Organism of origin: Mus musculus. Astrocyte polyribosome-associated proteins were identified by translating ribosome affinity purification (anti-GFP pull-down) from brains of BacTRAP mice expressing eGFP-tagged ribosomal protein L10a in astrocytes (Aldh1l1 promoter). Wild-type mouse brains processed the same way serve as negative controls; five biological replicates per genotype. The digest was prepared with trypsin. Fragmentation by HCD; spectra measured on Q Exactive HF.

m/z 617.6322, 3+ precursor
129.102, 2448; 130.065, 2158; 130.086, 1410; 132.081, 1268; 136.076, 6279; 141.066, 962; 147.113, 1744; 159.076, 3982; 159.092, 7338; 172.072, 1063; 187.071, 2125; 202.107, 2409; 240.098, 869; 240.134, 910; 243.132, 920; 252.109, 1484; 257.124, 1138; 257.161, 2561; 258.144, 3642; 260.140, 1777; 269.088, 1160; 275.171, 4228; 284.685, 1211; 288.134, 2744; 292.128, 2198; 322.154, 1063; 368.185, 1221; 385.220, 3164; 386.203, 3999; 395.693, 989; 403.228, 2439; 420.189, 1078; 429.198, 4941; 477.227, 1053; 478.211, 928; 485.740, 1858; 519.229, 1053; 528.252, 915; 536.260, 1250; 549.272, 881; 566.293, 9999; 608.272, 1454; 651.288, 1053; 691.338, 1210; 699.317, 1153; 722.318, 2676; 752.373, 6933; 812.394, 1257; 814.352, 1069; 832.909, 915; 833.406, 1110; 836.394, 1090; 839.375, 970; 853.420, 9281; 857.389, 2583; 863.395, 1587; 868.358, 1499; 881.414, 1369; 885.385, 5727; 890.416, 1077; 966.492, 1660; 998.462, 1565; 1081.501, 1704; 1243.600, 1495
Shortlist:
- AS[+27.9949]GNIHNYLTWYQQK	80%
- [+27.9949]-ASGNIHNYLTWYQQK	10%
- none of these	10%
The fragments leave the site open.
Protein: LC protein (LC, A0A0C6EL31)
Location: 45-59
Peak labels (top candidate): y(4) = 566.293; y(6) = 853.420; W immonium = 159.092; y(5) = 752.373; Y immonium = 136.076; b(8) = 885.385; y(2) = 275.171; y(3)-NH3 = 386.203; a(2) = 159.076; y(2)-NH3 = 258.144; y(3)-H2O = 385.220; internal-TW = 288.134; b(7) = 722.318; a(8) = 857.389; y(2)-H2O = 257.161; y(1)-H2O = 129.102; y(3) = 403.228; internal-YQ = 292.128; b(2) = 187.071; internal-TW-CO = 260.140; y(1) = 147.113; b(10)-H2O = 1081.501; y(7) = 966.492; b(9) = 998.462; b(8)-NH3 = 868.358; y(9) = 1243.600; internal-HN = 252.109; b(6) = 608.272; y(1)-NH3 = 130.086; y(14)-H2O^2 = 881.414; internal-QQ = 257.124; y(13)^2 M+1 = 833.406; y(6)-NH3 = 836.394; internal-YQQ = 420.189; y(14)^2 = 890.416; internal-GN = 172.072; internal-IHNY = 528.252; y(13)^2 = 832.909; y(4)-NH3 = 549.272